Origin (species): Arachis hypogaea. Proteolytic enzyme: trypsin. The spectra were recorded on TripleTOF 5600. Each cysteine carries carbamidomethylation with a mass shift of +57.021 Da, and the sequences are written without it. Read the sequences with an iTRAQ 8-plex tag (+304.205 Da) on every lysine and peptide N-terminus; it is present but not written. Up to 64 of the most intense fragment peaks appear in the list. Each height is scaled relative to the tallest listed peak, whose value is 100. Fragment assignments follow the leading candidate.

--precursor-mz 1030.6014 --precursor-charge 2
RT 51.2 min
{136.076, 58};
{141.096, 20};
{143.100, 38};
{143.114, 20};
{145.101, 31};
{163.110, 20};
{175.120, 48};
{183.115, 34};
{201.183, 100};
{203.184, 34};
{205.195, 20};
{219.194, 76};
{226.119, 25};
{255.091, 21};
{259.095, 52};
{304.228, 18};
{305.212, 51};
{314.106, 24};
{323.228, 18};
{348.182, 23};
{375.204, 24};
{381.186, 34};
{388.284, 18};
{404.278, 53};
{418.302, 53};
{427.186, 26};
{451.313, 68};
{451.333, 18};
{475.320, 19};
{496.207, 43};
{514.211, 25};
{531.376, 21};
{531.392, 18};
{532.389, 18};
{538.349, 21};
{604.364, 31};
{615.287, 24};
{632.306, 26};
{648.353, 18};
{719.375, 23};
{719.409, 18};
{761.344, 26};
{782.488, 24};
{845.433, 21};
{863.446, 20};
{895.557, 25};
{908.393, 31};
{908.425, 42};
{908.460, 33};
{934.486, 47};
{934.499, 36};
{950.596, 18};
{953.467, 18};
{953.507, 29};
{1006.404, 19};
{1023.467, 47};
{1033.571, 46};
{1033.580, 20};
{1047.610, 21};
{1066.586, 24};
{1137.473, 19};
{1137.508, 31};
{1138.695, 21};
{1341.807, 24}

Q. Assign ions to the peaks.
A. 451.313 -> y1 | 538.349 -> y2 | 782.488 -> y4 | 895.557 -> y5 | 1341.807 -> y9 | 404.278 -> b1 | 475.320 -> b2 | 604.364 -> b3 | 719.375 -> b4 | 953.507 -> b6 | 1066.586 -> b7 | 305.212 -> cleaved tag

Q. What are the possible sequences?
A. VAEN(+0.98)SFIVIMLSK
Probability: 0.98
Runners-up: nothing close

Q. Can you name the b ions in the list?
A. b1, b2, b3, b4, b6 and b7.

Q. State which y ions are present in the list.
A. y1, y2, y4, y5 and y9.

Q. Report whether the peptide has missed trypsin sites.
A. None were missed.

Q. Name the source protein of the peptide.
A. Ubiquitin receptor RAD23 (Ahy_A09g042019, A0A445BEN5), residues 64 to 76 (not unique: other genes encoding it, 1).